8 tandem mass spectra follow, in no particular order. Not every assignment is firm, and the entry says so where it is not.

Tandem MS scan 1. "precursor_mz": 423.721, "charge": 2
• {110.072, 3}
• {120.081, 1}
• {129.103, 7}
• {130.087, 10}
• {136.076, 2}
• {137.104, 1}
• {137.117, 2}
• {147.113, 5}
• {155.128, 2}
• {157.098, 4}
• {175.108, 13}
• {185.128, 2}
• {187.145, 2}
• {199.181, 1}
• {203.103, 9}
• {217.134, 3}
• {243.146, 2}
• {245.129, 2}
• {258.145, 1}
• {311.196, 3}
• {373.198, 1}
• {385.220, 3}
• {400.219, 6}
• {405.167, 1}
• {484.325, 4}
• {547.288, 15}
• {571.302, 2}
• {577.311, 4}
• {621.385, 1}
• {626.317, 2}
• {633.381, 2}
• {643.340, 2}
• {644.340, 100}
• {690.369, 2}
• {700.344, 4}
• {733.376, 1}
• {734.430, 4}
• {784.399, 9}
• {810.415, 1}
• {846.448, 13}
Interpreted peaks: 120.081 [imm. F]; 175.108 [a2]; 185.128 [y1]; 203.103 [b2]; 217.134 [PF-CO internal]; 245.129 [PF internal]; 373.198 [y6++]; 400.219 [y3]; 547.288 [y4]; 644.340 [y5]
Proposed peptide: TTPFNTR[+10.0083] (almost certain, 99%)
PTMs: a heavy SILAC label on R7
Taxon: Homo sapiens
Neutral mass: 845.427 Da

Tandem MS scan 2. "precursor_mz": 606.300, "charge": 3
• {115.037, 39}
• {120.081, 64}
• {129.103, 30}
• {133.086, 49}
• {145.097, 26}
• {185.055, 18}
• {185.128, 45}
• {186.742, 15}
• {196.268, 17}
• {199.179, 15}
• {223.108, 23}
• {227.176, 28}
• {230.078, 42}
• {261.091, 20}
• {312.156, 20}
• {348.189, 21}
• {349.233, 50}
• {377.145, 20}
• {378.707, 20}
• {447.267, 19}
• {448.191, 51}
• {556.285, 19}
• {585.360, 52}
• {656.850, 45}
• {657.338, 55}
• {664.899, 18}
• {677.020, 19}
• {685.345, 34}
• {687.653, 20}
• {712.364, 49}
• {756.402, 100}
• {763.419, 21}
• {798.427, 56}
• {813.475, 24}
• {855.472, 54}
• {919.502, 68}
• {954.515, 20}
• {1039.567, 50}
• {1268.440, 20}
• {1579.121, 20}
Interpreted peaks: 120.081 [imm. F]; 185.128 [y1]; 230.078 [b2]; 348.189 [y2]; 377.145 [b3]; 378.707 [y6++]; 556.285 [y4]; 656.850 [y11++]; 657.338 [y5]; 712.364 [y12-NH3++]; 756.402 [y6]; 855.472 [y7]
Proposed peptide: DNFQDTLQVVTAHYR[+10.0083] (almost certain, 99%)
PTMs: a heavy SILAC label on R15
Taxon: Homo sapiens
Neutral mass: 1815.878 Da

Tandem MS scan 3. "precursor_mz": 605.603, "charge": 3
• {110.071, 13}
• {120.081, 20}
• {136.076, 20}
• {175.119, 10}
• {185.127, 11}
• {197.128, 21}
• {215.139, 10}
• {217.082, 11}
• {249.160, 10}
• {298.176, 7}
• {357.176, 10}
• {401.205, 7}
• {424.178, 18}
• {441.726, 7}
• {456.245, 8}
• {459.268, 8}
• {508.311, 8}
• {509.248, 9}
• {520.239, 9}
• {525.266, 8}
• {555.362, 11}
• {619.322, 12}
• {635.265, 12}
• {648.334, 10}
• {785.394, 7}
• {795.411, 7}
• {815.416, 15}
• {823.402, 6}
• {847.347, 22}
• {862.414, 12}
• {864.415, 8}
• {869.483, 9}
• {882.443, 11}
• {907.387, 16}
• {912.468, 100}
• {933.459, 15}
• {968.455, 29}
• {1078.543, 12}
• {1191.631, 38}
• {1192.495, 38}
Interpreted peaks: 136.076 [imm. Y]; 185.127 [y1]; 357.176 [y3]; 424.178 [y7++]; 508.311 [b4]; 520.239 [y4]; 635.265 [y5]; 847.347 [y7]; 968.455 [b8]
Proposed peptide: IR[+10.0083]LDETDDPDDYGDR[+10.0083] (highly likely, 90%)
PTMs: a heavy SILAC label on R2 and a heavy SILAC label on R15
Taxon: Homo sapiens
Neutral mass: 1813.787 Da

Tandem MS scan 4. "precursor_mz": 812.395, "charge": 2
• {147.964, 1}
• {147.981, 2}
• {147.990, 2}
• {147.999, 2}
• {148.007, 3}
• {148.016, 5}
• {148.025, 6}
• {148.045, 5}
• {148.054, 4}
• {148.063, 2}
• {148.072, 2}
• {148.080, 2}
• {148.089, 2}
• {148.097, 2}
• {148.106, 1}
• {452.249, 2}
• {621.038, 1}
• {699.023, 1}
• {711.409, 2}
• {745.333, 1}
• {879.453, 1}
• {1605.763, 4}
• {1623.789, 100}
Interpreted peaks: 452.249 [b4]; 745.333 [y6]; 879.453 [b8]; 1623.789 [precursor]
Proposed peptide: R[+10.0083]LGDLQADSEESQR[+10.0083] (about even, 60%)
Neutral mass: 1622.775 Da

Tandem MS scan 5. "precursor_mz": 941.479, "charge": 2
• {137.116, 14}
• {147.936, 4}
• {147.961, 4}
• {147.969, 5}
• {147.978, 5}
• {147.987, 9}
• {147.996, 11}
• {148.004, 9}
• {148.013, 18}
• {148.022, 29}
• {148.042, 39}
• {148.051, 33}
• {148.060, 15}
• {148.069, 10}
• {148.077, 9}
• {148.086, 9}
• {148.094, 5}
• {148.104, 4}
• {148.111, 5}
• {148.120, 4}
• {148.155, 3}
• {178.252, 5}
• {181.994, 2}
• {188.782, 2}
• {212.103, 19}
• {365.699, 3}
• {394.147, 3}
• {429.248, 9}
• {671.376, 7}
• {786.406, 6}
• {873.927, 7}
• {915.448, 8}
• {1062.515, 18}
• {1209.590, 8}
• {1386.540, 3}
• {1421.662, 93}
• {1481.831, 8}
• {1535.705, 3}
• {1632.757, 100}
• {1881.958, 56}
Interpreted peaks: 212.103 [PN internal]; 429.248 [y3]; 671.376 [y5]; 786.406 [y6]; 915.448 [y7]; 1062.515 [y8]; 1209.590 [y9]; 1421.662 [y11]; 1535.705 [y12]; 1632.757 [y13]; 1881.958 [precursor]
Proposed peptide: K[+8.0142]IPNPDFFEDLEPFR[+10.0083] (almost certain, 99%)
PTMs: a heavy SILAC label on K1 and a heavy SILAC label on R15
Taxon: Homo sapiens
Neutral mass: 1880.943 Da

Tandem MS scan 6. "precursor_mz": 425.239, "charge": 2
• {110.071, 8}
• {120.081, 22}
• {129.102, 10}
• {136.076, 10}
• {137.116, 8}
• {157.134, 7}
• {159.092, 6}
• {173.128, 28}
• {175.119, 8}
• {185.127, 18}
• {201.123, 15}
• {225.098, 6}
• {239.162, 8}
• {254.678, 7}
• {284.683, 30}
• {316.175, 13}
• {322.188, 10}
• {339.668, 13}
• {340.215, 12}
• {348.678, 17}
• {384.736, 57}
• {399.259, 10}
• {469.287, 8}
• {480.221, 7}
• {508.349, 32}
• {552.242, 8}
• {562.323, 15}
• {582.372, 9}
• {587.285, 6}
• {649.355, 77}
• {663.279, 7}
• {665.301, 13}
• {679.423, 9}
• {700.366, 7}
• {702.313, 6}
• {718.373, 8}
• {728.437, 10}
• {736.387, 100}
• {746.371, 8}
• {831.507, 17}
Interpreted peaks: 136.076 [imm. Y]; 173.128 [a2]; 185.127 [y1]; 201.123 [b2]; 316.175 [y5-H2O++]; 399.259 [y3]; 562.323 [y4]; 649.355 [y5]; 718.373 [y6-H2O]; 736.387 [y6]
Proposed peptide: LSSYTLR[+10.0083] (almost certain, 99%)
PTMs: a heavy SILAC label on R7
Taxon: Homo sapiens
Neutral mass: 848.463 Da

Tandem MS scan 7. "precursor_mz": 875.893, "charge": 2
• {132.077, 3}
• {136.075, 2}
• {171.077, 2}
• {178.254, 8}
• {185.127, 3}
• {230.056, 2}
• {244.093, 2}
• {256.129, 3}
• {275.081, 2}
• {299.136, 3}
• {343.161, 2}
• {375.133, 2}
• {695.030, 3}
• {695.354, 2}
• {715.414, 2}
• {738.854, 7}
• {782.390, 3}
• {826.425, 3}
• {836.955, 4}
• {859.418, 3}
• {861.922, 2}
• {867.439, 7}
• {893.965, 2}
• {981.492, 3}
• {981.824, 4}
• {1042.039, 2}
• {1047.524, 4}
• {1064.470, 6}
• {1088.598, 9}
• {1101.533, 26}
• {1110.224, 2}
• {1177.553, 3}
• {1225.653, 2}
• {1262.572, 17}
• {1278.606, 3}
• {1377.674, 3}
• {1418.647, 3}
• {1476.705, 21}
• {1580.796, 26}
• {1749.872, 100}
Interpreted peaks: 185.127 [y1]; 275.081 [b2]; 738.854 [y12++]; 1064.470 [y8]; 1177.553 [y9]; 1278.606 [y10]; 1476.705 [y12]
Proposed peptide: NC[+57.0215]PTTIC[+57.0215]DLDTQFR[+10.0083] (highly likely, 85%)
PTMs: carbamidomethylation on C2, carbamidomethylation on C7 and a heavy SILAC label on R14
Taxon: Homo sapiens
Neutral mass: 1749.771 Da

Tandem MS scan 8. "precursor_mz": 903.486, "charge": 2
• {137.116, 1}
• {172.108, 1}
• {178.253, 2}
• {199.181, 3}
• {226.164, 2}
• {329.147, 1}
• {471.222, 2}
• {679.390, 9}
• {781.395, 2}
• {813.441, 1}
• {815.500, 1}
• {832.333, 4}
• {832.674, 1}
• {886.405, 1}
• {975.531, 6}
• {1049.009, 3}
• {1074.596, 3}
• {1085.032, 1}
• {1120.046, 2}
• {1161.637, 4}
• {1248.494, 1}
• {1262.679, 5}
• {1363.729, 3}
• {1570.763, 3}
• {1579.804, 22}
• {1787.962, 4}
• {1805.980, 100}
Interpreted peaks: 137.116 [y1-H2O]; 199.181 [a2]; 226.164 [y2]; 679.390 [y6]; 781.395 [y14-H2O++]; 813.441 [b8-H2O]; 815.500 [y7]; 975.531 [y8]; 1074.596 [y9]; 1161.637 [y10]; 1262.679 [y11]; 1363.729 [y12]; 1579.804 [y14]; 1805.980 [precursor]
Proposed peptide: LISETTSVC[+57.0215]K[+8.0142]PEQVAK[+8.0142] (almost certain, 99%)
PTMs: carbamidomethylation on C9, a heavy SILAC label on K10 and a heavy SILAC label on K16
Taxon: Homo sapiens
Neutral mass: 1804.957 Da

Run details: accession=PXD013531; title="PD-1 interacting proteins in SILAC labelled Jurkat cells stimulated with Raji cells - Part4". Species of origin: Homo sapiens. Protease: trypsin. The mass spectrometer was Orbitrap Fusion Lumos. Where isotope peaks gave a fragment's charge, it was converted to its singly charged m/z.